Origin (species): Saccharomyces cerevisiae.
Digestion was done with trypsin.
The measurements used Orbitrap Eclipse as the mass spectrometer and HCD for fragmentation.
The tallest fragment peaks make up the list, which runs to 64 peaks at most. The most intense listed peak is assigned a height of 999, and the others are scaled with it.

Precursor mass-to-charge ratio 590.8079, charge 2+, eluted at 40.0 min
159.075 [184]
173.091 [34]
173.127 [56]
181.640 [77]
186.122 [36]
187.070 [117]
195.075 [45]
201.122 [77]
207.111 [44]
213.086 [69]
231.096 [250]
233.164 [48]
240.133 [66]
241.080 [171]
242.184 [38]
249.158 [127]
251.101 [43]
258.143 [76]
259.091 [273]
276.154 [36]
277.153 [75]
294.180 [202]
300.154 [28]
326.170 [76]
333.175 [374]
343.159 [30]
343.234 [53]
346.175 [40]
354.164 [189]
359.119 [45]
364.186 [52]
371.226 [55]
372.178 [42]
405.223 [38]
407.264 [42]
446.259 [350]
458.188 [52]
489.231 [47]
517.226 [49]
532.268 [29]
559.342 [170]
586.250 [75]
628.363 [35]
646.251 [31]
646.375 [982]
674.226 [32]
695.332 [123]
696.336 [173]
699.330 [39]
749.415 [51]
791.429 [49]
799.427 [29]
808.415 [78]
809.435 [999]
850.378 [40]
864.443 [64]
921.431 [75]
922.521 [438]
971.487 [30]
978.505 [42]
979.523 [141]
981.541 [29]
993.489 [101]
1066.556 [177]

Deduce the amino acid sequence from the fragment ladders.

Precursor (2+) at m/z 590.8079: neutral mass 1179.601 Da.

y series, read from the C-terminus, beginning at water plus a proton (19.018):
y2 276.154: +257.136 = maybe A + W, or E + K, or R + T; order not shown
y3 333.175: +57.021 = G
y4 446.259: +113.084 = L/I
y5 559.342: +113.083 = L/I
y6 646.375: +87.033 = S
y7 809.435: +163.060 = Y
y8 922.521: +113.086 = L/I
MH+ exceeds the last y ion by 258.09, corresponding to a gap consistent with E + E

We read the b series from the N-terminus, starting from a proton (1.007):
b2 259.091: +258.084 = a gap consistent with E + E
b3 372.178: +113.087 = L/I

Partial sequence: <gap 258.084>LYSLLG<gap 257.136>. Any L could be I.

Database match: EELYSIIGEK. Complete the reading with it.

258.084: EE, 258.085 by calculation
257.136: EK, 257.138 by calculation
The whole peptide comes to 1179.602 Da, against 1179.601 measured.

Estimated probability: 99%
Identified fragments: internal GE-28 = 159.08, internal SI-28 = 173.13, internal GE = 187.07, internal SI = 201.12, a2 = 231.10, b2-18 = 241.08, internal LY-28 = 249.16, internal YS = 251.10, y2-18 = 258.14, b2 = 259.09, y2 = 276.15, internal LY = 277.15, internal IGE = 300.15, y3 = 333.18, internal LYS-18 = 346.18, b3-18 = 354.16, internal LYS = 364.19, internal SIIG = 371.23, b3 = 372.18, y7^2 = 405.22, y4 = 446.26, b4-18 = 517.23, y5 = 559.34, y6-18 = 628.36, y6 = 646.38, y7-18 = 791.43, y7 = 809.44, y8 = 922.52